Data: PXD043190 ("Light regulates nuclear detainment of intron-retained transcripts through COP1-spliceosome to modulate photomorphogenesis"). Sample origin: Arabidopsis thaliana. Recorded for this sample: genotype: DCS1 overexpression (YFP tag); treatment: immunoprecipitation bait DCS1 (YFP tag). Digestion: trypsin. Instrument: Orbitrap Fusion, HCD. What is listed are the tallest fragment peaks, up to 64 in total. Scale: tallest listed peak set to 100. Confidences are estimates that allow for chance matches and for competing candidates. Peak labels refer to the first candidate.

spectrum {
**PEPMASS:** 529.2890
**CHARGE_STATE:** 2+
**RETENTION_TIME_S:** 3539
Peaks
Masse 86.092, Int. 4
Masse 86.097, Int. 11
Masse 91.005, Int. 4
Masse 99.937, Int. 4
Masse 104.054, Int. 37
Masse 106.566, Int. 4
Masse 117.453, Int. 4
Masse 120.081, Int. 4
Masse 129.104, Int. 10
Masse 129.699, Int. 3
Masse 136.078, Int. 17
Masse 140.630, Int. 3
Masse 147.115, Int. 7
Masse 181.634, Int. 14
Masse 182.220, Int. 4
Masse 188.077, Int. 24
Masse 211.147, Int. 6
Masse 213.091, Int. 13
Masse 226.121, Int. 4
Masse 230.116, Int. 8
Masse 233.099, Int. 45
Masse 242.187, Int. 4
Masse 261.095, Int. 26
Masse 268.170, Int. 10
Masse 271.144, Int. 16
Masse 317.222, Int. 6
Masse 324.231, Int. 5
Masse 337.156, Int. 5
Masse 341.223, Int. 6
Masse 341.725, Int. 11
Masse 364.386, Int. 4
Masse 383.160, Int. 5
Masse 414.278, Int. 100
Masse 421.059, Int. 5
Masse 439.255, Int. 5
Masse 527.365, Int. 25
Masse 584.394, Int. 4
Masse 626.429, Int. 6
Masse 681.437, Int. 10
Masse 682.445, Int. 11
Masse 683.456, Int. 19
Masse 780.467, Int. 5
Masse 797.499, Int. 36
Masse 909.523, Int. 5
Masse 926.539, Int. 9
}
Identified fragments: {"86.097": "immonium L/I", "104.054": "immonium M", "129.104": "y1-H2O", "147.115": "y1", "211.147": "internal-IP", "233.099": "a2", "261.095": "b2", "268.170": "internal-IPG", "271.144": "internal-NGV", "317.222": "y3", "414.278": "y4", "527.365": "y5", "626.429": "y6", "683.456": "y7", "780.467": "y8-NH3", "797.499": "y8", "909.523": "y9-NH3", "926.539": "y9"}
Best candidate: MENGVIPGIK, 0.99
Modifications: none | Formula: C46H80N12O14S | Monoisotopic mass: 1056.5638 Da | Cleavages seen: 8 of 9 | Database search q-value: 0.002 | Order not shown by the fragments: G8-I9